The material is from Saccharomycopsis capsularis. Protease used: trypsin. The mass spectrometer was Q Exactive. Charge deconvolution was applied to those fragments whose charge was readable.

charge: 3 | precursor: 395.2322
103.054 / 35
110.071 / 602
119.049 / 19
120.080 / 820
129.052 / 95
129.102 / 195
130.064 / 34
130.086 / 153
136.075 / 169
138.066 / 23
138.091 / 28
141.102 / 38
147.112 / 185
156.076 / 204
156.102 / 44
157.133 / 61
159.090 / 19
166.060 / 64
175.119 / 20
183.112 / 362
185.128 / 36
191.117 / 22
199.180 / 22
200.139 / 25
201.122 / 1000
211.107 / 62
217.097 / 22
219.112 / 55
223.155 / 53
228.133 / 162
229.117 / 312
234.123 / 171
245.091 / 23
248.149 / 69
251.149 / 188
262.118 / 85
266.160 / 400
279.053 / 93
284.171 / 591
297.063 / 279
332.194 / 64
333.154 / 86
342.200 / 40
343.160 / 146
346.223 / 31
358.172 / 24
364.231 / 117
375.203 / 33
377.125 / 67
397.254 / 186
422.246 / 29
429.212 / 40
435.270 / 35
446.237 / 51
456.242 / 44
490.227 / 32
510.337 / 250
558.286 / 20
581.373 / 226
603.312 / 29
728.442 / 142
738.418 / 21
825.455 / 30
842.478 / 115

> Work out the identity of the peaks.
147.112 y1 +K, 284.171 y2 +H, 397.254 y3 +I, 510.337 y4 +L, 581.373 y5 +A, 728.442 y6 +F, 842.478 y7 +N, 229.117 b2 +LD, 342.200 b3 +L, 456.242 b4 +N, 603.312 b5 +F, 129.102 y1-H2O, 130.086 y1-NH3, 266.160 y2-H2O, 825.455 y7-NH3, 211.107 b2-H2O, 201.122 a2, 157.133 int. AL-CO, 185.128 int. AL, 191.117 int. FA-CO, 200.139 int. LN-CO, 219.112 int. FA, 223.155 int. IH-CO, 228.133 int. LN, 234.123 int. NF-CO, 251.149 int. IH, 262.118 int. NF, 332.194 int. FAL, 333.154 int. NFA, 343.160 int. DLN, 364.231 int. LIH, 375.203 int. LNF, 435.270 int. ALIH, 446.237 int. LNFA, 490.227 int. DLNF, 110.071 Imm-H, 120.080 Imm-F

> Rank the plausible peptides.
LDLNFALIHK
Reliability: firm, 99%
Other possibilities: n/a

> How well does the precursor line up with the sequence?
Error in ppm: -1.1 (calculated m/z 395.2326).

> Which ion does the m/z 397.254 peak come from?
The annotation at m/z 397.254 is y3, which stands for the last 3 residues (IHK), charge 1+.

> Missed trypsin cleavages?
Zero.